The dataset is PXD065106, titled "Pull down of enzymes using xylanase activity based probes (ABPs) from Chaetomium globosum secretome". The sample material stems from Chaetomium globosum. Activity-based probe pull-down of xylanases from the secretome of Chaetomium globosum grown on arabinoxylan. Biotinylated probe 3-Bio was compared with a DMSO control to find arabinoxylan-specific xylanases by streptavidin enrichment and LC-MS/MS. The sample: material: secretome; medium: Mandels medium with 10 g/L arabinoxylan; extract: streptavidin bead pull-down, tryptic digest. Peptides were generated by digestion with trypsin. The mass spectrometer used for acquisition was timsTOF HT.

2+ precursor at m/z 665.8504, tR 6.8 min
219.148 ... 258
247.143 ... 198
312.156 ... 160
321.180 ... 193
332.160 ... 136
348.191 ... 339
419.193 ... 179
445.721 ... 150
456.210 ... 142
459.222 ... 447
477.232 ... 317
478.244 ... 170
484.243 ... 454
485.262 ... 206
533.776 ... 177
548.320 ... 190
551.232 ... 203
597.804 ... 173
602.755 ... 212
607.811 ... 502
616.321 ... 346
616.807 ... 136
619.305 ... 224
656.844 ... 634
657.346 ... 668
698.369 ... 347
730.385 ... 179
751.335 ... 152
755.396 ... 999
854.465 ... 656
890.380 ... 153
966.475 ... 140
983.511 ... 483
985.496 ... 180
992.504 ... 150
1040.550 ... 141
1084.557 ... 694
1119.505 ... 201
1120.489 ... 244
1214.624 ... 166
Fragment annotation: y7+ 755.40, y10+ 1084.56, prec-NH3++ 657.35, y8+ 854.47, prec-H2O++ 656.84, y11-NH3++ 607.81, y9+ 983.51, y4+ 484.24, b4-H2O+ 459.22, y6+ 698.37, y11++ 616.32, b3+ 348.19, b4+ 477.23, a2+ 219.15, b2+ 247.14, y3+ 321.18, y10-H2O++ 533.78, b9-H2O+ 992.50, y9-NH3+ 966.48
Putative IDs:
* VFTEVGTIYSSK (very strong, 99%)
Calculated monoisotopic mass: 1329.6816 Da
Mass error: +3.5 ppm
Intensity explained: 68%
Cleavages seen: 8 of 11
Source protein: 1,3-beta-glucanosyltransferase (CHGG_10424, Q2GNN0)
Taxon: Chaetomium globosum
Residues whose order the peaks leave open: T7-I8, S10-K12